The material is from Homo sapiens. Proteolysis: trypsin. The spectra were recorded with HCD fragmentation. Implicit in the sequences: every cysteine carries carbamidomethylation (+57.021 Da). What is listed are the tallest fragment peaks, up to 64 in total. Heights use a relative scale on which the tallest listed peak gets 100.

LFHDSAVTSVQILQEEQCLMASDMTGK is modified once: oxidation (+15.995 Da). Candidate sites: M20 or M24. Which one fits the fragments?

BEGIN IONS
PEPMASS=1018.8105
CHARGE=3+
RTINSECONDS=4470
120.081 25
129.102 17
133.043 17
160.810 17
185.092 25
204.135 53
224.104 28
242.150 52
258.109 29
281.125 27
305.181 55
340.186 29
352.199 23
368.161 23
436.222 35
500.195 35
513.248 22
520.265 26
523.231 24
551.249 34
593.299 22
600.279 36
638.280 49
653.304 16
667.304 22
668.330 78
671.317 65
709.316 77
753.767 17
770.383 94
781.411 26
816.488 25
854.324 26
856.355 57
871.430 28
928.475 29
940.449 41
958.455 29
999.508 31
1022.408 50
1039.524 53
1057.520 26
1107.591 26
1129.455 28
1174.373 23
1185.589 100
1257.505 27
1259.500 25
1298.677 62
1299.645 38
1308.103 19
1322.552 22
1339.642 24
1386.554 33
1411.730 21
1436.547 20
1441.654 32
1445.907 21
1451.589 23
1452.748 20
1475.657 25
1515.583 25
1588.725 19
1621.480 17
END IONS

With the modification on M20 there is a fit to y(5) at 551.249, y(6) at 638.280 and y(7) at 709.316; with it on M24 there is not. Site: M20. Peptide: LFHDSAVTSVQILQEEQCLM[Oxidation]ASDMTGK.

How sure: secure, 99%
Peaks accounted for: immonium F = 120.081, y(1)-H2O = 129.102, immonium C(cam) = 133.043, y(2) = 204.135, QI internal = 242.150, QE internal = 258.109, y(3) = 305.181, y(4) = 436.222, b(4) = 513.248, b(10)-H2O 2+ = 520.265, y(5) = 551.249, b(11) 2+ = 593.299, b(5) = 600.279, y(6) = 638.280, b(6)-H2O = 653.304, b(6) = 671.317, y(7) = 709.316, b(7) = 770.383, y(8) = 856.355, b(8) = 871.430, b(9)-H2O = 940.449, b(9) = 958.455, b(10)-H2O = 1039.524, b(10) = 1057.520, y(10) = 1129.455, b(11) = 1185.589, y(11) = 1257.505, b(12) = 1298.677, y(12) = 1386.554, y(13) = 1515.583